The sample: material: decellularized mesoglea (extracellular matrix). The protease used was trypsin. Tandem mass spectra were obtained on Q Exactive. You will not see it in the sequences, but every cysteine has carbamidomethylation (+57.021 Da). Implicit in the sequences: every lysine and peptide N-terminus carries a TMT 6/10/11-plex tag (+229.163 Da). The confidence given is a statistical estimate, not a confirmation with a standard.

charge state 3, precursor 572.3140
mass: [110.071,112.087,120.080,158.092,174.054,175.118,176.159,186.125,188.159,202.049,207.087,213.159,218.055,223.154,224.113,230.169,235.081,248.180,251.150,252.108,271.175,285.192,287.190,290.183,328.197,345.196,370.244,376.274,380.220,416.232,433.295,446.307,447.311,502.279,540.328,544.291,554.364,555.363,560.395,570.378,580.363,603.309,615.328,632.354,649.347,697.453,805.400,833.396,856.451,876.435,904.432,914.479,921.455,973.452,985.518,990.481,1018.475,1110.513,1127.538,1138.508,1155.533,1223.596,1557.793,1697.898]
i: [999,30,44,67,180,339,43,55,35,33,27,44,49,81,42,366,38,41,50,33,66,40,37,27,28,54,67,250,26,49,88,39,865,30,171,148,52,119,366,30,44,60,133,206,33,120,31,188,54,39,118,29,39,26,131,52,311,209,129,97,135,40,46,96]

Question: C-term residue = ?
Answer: Lysine, i.e. K.

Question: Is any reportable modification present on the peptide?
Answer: Yes, the peptide is modified: dioxidation on W5.

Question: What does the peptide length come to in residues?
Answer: Peptide length = 11 residues.

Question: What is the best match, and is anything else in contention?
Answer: DAQAW[Dioxidation]ANHIAK
Confidence: fairly high

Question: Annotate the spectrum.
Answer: 110.071: immonium H; 223.154: internal-HI-CO; 224.113: internal-NH-CO; 230.169: whole tag; 251.150: internal-HI; 252.108: internal-NH; 345.196: b1; 376.274: y1; 416.232: b2; 447.311: y2; 544.291: b3; 560.395: y3; 615.328: b4; 697.453: y4; 805.400: a5; 833.396: b5; 876.435: a6; 904.432: b6; 990.481: a7; 1018.475: b7; 1127.538: a8; 1138.508: b8-NH3; 1155.533: b8

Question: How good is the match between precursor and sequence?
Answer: With a calculated m/z of 572.3141, the error comes to -0.1 ppm.

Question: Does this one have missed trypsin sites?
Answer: It has none.

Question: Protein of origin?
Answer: SCP domain-containing protein (NEMVEDRAFT_v1g214210, A7SLP0), residues 32 to 42.